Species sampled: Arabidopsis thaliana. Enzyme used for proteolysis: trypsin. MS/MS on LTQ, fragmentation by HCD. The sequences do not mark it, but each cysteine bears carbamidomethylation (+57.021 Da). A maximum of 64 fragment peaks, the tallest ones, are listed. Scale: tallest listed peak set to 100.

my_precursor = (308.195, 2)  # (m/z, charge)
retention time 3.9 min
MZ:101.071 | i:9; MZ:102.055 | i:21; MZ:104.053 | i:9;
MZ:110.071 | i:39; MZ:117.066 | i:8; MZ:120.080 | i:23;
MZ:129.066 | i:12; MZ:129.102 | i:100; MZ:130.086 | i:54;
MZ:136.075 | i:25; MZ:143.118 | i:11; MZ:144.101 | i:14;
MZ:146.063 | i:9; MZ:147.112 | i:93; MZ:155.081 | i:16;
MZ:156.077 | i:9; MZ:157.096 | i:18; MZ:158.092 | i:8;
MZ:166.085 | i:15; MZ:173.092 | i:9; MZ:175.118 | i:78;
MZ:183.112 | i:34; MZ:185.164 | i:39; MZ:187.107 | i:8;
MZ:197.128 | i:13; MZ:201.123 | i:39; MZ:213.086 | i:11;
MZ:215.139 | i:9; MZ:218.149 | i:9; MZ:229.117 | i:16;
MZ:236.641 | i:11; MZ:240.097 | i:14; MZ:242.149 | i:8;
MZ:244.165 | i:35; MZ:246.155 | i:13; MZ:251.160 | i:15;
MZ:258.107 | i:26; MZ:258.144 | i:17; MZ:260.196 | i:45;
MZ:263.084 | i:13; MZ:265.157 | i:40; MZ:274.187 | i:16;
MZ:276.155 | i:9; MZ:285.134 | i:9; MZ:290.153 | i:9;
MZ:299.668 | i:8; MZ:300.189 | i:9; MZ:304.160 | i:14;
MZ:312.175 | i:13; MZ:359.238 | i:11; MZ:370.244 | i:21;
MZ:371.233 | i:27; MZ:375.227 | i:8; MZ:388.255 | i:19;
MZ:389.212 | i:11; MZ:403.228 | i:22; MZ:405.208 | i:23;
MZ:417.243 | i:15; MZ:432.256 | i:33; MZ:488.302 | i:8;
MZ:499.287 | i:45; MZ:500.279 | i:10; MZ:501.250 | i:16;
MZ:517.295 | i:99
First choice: VLAGAGK
Confidence: medium, 80%
Peak assignments:
ion	m/z
y1	147.112
y5	403.228
y1-H2O	129.102
y1-NH3	130.086
y2-NH3	187.107
y3-NH3	258.144
y6-NH3	499.287
a2	185.164